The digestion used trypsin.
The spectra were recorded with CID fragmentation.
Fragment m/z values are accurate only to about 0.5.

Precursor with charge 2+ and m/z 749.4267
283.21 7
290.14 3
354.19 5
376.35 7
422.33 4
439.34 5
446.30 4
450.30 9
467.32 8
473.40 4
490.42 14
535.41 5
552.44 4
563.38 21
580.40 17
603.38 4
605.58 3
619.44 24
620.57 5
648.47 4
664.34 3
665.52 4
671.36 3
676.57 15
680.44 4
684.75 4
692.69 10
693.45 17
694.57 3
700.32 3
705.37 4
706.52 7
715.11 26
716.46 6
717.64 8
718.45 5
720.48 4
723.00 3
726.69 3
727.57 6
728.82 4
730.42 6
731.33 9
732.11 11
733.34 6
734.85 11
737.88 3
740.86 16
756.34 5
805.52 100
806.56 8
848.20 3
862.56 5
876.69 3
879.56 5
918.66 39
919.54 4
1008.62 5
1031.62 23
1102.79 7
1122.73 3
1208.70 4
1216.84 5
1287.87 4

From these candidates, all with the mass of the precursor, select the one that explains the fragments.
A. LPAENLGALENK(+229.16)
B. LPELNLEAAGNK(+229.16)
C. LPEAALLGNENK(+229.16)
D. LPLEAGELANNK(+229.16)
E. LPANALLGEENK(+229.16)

Candidate E, LPANALLGEENK(+229.16). b and y ions matched in the spectrum: 10 for A, 7 for B, 9 for C, 6 for D and 16 for E.

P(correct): 0.99
Peaks accounted for: 376.35 = y1, 439.34 = a5, 450.30 = b5-17, 467.32 = b5, 473.40 = y2-17, 490.42 = y2, 563.38 = b6-17, 580.40 = b6, 619.44 = y3, 620.57 = y3 13C, 665.52 = a7, 676.57 = b7-17, 693.45 = b7, 694.57 = b7 13C, 730.42 = y4-18, 805.52 = y5, 806.56 = y5 13C, 862.56 = b9-17, 879.56 = b9, 918.66 = y6, 919.54 = y6 13C, 1008.62 = b10, 1031.62 = y7, 1102.79 = y8, 1122.73 = b11, 1216.84 = y9, 1287.87 = y10